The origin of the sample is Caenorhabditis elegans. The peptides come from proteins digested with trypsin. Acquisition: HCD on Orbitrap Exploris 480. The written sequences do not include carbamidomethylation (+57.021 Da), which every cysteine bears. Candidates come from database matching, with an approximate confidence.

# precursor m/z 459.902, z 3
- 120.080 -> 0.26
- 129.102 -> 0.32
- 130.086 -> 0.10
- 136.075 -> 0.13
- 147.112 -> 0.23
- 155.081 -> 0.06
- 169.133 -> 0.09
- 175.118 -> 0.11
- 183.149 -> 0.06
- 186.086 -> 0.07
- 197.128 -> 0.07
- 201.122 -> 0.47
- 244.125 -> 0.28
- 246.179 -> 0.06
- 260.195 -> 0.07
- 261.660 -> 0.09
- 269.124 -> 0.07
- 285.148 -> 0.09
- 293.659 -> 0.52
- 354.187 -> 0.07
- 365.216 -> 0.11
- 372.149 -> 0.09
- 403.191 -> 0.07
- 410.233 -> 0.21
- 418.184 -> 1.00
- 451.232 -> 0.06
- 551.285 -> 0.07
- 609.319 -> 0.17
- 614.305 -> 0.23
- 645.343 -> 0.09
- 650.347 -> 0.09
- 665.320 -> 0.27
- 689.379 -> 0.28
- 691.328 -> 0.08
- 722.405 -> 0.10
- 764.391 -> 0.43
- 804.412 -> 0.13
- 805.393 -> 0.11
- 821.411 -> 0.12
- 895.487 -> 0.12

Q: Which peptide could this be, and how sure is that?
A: M[+15.9949]RNPVVNADAFK
Match probability: 0.99

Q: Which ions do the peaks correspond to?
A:
| m/z | ion |
|---|---|
| 120.08 | imm. F |
| 129.10 | y1-H2O |
| 130.09 | y1-NH3 |
| 147.11 | y1 |
| 354.19 | b3-CH4SO |
| 365.22 | y3 |
| 372.15 | int. NADA |
| 418.18 | b3 |
| 551.29 | y5 |
| 614.31 | b5 |
| 665.32 | y6 |
| 764.39 | y7 |

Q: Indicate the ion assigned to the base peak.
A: What appears at m/z 418.184 is b3, namely the first 3 residues (MRN), charge 1+.

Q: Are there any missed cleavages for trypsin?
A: The chain stayed uncut after R2, which makes 1.

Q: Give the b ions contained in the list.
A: b3 and b5.

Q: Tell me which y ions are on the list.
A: y1, y3, y5, y6 and y7.